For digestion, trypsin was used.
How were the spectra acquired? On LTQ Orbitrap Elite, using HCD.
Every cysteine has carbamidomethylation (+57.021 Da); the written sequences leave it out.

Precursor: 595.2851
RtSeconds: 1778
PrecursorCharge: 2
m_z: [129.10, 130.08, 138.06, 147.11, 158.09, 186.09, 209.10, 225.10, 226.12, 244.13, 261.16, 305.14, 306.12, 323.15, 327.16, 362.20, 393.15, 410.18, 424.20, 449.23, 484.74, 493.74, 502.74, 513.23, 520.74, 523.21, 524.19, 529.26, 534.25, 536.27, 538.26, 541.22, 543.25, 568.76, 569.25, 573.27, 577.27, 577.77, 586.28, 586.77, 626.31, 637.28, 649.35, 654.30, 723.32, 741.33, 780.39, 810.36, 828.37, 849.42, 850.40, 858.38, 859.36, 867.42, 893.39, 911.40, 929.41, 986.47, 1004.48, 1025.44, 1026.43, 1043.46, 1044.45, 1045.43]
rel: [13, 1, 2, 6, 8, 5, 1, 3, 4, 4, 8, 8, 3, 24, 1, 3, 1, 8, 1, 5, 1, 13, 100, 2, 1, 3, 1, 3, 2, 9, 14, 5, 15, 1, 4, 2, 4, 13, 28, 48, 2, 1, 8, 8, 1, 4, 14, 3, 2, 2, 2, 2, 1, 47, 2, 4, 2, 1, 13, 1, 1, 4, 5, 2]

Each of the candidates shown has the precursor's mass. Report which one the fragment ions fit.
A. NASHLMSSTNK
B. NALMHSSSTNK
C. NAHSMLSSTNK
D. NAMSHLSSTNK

It is C, NAHSMLSSTNK. Tally of matched b and y ions: 16 for A, 14 for B, 19 for C and 16 for D.

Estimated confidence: very strong, 99%
Annotated peaks: 502.74 [y9++] | 586.77 [precursor-NH3++] | 867.42 [y8] | 586.28 [precursor-H2O++] | 323.15 [b3] | 780.39 [y7] | 538.26 [y10++] | 129.10 [y1-H2O] | 1004.48 [y9] | 493.74 [y9-H2O++] | 536.27 [y5] | 410.18 [b4] | 261.16 [y2] | 649.35 [y6] | 305.14 [b3-H2O] | 158.09 [a2] | 654.30 [b6] | 147.11 [y1] | 541.22 [b5] | 449.23 [y4] | 186.09 [b2] | 911.40 [b9-H2O] | 244.13 [y2-NH3] | 741.33 [b7] | 1043.46 [b10] | 225.10 [internal-HS] | 362.20 [y3] | 810.36 [b8-H2O] | 529.26 [y10-H2O++] | 523.21 [b5-H2O] | 929.41 [b9] | 513.23 [b10-H2O++] | 849.42 [y8-H2O] | 626.31 [a6] | 723.32 [b7-H2O] | 209.10 [internal-AH] | 130.08 [y1-NH3] | 393.15 [b4-NH3] | 524.19 [b5-NH3] | 986.47 [y9-H2O] | 1026.43 [b10-NH3] | 1025.44 [b10-H2O]